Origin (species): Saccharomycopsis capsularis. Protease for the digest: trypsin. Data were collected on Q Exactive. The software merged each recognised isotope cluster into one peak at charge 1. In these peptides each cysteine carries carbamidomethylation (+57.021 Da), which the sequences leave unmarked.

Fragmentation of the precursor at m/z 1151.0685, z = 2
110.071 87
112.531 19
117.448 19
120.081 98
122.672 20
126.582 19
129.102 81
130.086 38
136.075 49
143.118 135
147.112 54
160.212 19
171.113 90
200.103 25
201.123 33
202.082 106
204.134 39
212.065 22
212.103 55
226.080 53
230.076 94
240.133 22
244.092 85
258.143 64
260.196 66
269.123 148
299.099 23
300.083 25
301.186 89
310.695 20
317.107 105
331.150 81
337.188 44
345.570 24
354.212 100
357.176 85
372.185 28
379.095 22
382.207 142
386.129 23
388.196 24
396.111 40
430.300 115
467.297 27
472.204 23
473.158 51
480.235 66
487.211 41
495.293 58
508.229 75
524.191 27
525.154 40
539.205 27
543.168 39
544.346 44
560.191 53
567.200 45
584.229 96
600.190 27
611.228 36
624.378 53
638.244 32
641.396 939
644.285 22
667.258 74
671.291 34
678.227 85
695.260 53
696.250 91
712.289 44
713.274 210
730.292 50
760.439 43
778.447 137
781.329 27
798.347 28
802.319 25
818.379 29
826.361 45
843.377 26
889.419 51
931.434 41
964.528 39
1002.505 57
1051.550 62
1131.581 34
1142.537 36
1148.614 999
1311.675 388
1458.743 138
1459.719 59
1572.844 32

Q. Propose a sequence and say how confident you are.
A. GLSNDNELFYPSWHPNGLIK
How sure: 0.99

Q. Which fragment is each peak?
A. 110.07 is imm(H); 120.08 is imm(F); 129.10 is y1-H2O; 130.09 is y1-NH3; 136.08 is imm(Y); 143.12 is a2; 147.11 is y1; 171.11 is b2; 201.12 is int(LS); 202.08 is int(SN); 212.10 is int(PN); 226.08 is int(NE-H2O); 230.08 is int(ND); 240.13 is b3-H2O; 244.09 is int(NE); 258.14 is b3; 260.20 is y2; 269.12 is int(PNG); 299.10 is int(SND-H2O); 317.11 is int(SND); 357.18 is int(NEL); 372.19 is b4; 382.21 is int(PNGL); 430.30 is y4; 473.16 is int(NDNE); 487.21 is b5; 495.29 is int(PNGLI); 508.23 is int(PSWH); 544.35 is y5; 584.23 is b6-NH3; 641.40 is y6; 712.29 is b7-H2O; 713.27 is b7-NH3; 730.29 is b7; 778.45 is y7; 826.36 is b8-NH3; 843.38 is b8; 964.53 is y8; 1051.55 is y9; 1131.58 is y10-NH3; 1142.54 is precursor-NH3^2+; 1148.61 is y10; 1311.68 is y11; 1458.74 is y12